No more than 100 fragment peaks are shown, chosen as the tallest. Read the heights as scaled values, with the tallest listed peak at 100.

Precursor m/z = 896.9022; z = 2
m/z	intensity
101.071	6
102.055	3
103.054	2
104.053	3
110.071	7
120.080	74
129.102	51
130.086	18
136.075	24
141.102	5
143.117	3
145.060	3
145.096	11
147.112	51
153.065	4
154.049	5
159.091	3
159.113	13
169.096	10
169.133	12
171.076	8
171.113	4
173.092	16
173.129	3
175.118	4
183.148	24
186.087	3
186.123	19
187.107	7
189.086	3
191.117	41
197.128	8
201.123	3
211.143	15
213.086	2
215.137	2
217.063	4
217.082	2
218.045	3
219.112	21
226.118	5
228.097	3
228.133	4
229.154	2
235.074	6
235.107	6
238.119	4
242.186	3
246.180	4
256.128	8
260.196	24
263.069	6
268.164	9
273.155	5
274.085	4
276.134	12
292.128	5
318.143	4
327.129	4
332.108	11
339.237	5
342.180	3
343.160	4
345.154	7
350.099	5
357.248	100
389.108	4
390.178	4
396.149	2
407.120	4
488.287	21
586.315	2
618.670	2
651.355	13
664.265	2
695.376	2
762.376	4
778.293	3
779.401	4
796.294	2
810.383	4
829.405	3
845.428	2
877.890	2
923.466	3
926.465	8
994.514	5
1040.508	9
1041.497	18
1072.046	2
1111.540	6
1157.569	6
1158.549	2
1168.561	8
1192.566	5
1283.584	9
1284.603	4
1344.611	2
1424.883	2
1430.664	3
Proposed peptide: AFGSM[Oxidation]DGANFQYMPLK
Conf.: 0.99
Close rivals: none found
Modified residues: oxidation on M5
Molecular formula: C80H117N19O24S2
Error: -3.4 ppm
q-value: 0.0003
Observed mass: 1791.790 Da
Residues whose order the peaks leave open: A1-F2
Identified fragments:
m/z 357.25: y3
m/z 120.08: imm F
m/z 129.10: y1-H2O
m/z 147.11: y1
m/z 191.12: a2
m/z 136.08: imm Y
m/z 183.15: PL-CO internal
m/z 260.20: y2
m/z 488.29: y4
m/z 219.11: b2
m/z 130.09: y1-NH3
m/z 211.14: PL internal
m/z 651.36: y5
m/z 276.13: b3
m/z 1040.51: y8
m/z 1283.58: y11
m/z 926.47: y7
m/z 1168.56: y10
m/z 345.15: b4-H2O
m/z 101.07: imm Q
m/z 263.07: M[Oxidation]D internal
m/z 1111.54: y9
m/z 235.07: SM[Oxidation] internal
m/z 339.24: y3-H2O
m/z 292.13: QY internal
m/z 350.10: SM[Oxidation]D internal
m/z 217.06: SM[Oxidation]-H2O internal
m/z 407.12: GSM[Oxidation]D internal
m/z 779.40: y6
m/z 762.38: y6-NH3
m/z 390.18: NFQ internal
m/z 242.19: y2-H2O
m/z 145.06: GS internal
m/z 186.09: AN internal
m/z 342.18: MPL internal
m/z 1430.66: y12
m/z 104.05: imm M

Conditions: Proteins were subjected to digestion with trypsin. Instrument of acquisition: Q Exactive. Processing: isotope clusters collapsed and converted to charge 1; other peaks left as measured.